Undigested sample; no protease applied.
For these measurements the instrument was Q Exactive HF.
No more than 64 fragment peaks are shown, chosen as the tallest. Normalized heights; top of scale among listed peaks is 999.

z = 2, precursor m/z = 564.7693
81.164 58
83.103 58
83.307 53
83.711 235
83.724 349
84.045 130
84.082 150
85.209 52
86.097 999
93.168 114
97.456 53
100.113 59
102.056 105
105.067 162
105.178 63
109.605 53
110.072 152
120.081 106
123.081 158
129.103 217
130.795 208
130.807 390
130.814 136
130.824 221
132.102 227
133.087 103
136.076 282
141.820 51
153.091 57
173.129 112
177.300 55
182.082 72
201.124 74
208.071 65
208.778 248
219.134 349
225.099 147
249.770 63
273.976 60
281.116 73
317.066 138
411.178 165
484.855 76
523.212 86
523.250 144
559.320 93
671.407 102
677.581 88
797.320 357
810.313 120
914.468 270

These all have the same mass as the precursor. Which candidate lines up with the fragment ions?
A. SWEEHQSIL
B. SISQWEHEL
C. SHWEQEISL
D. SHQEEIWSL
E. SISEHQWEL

Final answer: C, SHWEQEISL.

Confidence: 99%
Interpreted peaks: 84.045: imm E-H2O, 86.097: imm L/I, 102.056: imm E, 110.072: imm H, 132.102: y1, 201.124: y2-H2O, 219.134: y2, 225.099: b2, 411.178: b3, 797.320: b6